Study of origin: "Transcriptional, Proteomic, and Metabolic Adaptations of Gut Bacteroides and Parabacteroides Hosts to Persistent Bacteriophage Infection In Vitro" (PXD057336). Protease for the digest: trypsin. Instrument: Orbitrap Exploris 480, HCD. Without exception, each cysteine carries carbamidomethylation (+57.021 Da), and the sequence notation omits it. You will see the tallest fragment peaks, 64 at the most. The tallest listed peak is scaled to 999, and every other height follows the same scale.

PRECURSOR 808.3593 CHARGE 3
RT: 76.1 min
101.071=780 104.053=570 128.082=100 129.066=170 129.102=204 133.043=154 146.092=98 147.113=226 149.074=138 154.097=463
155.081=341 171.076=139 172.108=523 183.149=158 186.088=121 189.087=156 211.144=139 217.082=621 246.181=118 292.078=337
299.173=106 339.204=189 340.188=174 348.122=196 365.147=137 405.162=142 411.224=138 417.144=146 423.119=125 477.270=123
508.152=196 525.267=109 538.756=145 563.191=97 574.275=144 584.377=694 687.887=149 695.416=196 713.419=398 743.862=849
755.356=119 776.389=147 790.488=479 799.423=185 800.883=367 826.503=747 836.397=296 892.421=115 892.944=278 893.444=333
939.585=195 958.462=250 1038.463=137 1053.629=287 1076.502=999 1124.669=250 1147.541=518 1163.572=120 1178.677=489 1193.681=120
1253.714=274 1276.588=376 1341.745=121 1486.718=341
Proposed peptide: TDMCMLANPLEAPSHYDTTQK
How sure: 99%
Other possibilities: -
PTMs: only the fixed ones
Formula: C101H159N27O36S3
Monoisotopic mass: 2422.0603 Da
Bonds covered: 14 of 20
Order not fixed by the main ion series: T1-D2, P9-L10, P13-S14, Y16-D17, T18-Q20
Marked peaks: 147.11: y1 | 477.27: y4 | 755.36: y6 | 892.42: y7 | 1076.50: y9 | 538.76: y9²⁺ | 1147.54: y10 | 574.28: y10²⁺ | 1276.59: y11 | 1486.72: y13 | 743.86: y13²⁺ | 800.88: y14²⁺ | 836.40: y15²⁺ | 892.94: y16²⁺ | 958.46: y17²⁺ | 217.08: b2 | 348.12: b3 | 508.15: b4 | 129.10: y1-H2O | 189.09: a2 | 183.15: int. PL-CO | 186.09: int. AN | 211.14: int. PL | 292.08: int. MC | 299.17: int. LAN | 340.19: int. PLE | 405.16: int. CML | 411.22: int. PLEA | 423.12: int. MCM | 101.07: imm Q | 104.05: imm M | 133.04: imm C(cam) | 893.44: y16²⁺ M+1